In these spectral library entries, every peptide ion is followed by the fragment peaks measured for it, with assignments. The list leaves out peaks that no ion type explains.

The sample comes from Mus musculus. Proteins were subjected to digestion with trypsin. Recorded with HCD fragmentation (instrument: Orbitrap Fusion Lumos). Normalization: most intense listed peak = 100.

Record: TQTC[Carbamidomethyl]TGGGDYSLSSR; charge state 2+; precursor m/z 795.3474
133.043	6	immonium C(cam)
175.119	19	y1
212.102	7	b2-H2O
213.087	7	b2-NH3
230.113	97	b2
234.091	6	internal TC[Carbamidomethyl]-CO
262.086	14	internal TC[Carbamidomethyl]
262.151	9	y2
313.151	13	b3-H2O
331.162	30	b3
349.184	22	y3
462.266	9	y4
541.250	12	y11-H2O++
549.298	19	y5
671.786	9	y13-H2O++
712.362	36	y6
786.344	19	precursor-H2O++
827.392	9	y7
884.407	21	y8
941.432	44	y9
998.454	100	y10
1099.500	78	y11
1259.528	47	y12
1360.581	53	y13
Estimated probability: 99%

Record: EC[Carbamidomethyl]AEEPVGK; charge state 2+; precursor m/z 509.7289
129.102	100	y1-H2O
130.086	34	y1-NH3
133.042	12	immonium C(cam)
147.112	50	y1
186.123	12	y2-H2O
204.134	60	y2
262.086	12	a2
272.070	50	b2-H2O
290.080	14	b2
303.204	10	y3
330.131	10	internal AEE
343.108	30	b3-H2O
400.257	84	y4
436.200	9	y8-H2O++
529.300	20	y5
640.330	10	y6-H2O
658.338	44	y6
729.383	70	y7
Estimated probability: 99%

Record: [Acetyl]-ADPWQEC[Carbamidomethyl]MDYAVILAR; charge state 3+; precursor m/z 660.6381
136.075	72	immonium Y
175.118	21	y1
199.180	20	internal IL-CO
227.174	14	internal IL
229.081	15	b2
284.138	16	internal PW
326.134	24	b3
359.239	45	y3
412.196	27	internal PWQ
472.324	100	y4
571.393	83	y5
642.429	66	y6
805.490	39	y7
920.524	34	y8
Estimated probability: 99%

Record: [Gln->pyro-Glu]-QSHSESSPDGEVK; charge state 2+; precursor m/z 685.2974
129.102	50	y1-H2O
130.085	25	y1-NH3
147.112	64	y1
225.097	14	internal SH
246.180	65	y2
308.135	34	a3
318.121	18	b3-H2O
336.130	100	b3
395.165	27	a4
399.152	13	internal PDGE
405.151	16	b4-H2O
423.161	66	b4
432.245	77	y4
534.195	48	b5-H2O
552.205	61	b5
586.265	41	y11++
621.221	13	b6-H2O
639.233	30	b6
644.325	71	y6
676.294	96	precursor-H2O++
708.259	50	b7-H2O
726.271	24	b7
731.357	39	y7
818.390	83	y8
938.346	28	b9
947.430	60	y9
995.365	16	b10
1016.457	15	y10-H2O
1034.462	82	y10
1124.412	53	b11
1223.486	16	b12
Estimated probability: 99%

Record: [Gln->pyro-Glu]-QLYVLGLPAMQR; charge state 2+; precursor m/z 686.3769
136.075	30	immonium Y
175.118	7	y1
225.123	3	b2
360.192	8	a3
388.187	42	b3
459.261	24	a4
487.255	39	b4
585.283	8	y5-NH3
600.338	12	b5
602.308	84	y5
657.361	14	b6
715.393	8	y6
772.414	100	y7
885.498	46	y8
Estimated probability: 99%